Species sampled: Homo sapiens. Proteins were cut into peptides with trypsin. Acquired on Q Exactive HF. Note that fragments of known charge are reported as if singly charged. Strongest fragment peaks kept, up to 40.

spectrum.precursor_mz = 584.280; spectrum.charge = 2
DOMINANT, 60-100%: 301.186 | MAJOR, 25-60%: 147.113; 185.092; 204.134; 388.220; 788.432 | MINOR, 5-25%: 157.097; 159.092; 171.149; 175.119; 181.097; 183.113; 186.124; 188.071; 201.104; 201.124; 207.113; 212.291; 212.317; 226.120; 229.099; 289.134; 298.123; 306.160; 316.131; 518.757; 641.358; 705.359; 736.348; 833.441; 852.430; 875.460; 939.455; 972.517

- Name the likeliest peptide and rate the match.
  - MPSFGM(+15.99)LSPGK	99%

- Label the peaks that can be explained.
  y3+ 301.186
y4+ 388.220
y8-CH4SO+ 788.432
y1+ 147.113
y2+ 204.134
int(PS) 185.092
y9-CH4SO+ 875.460
int(PS-CO) 157.097
y9+ 939.455
y7-CH4SO+ 641.358
b3+ 316.131
y2-H2O+ 186.124
y10++ 518.757
y8+ 852.430
y10-CH4SO+ 972.517
y7+ 705.359
a2+ 201.104
int(LS) 201.124
int(LS-H2O) 183.113
b3-H2O+ 298.123
b2+ 229.099

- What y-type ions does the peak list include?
  y1, y2, y3, y4, y7, y8, y9 and y10.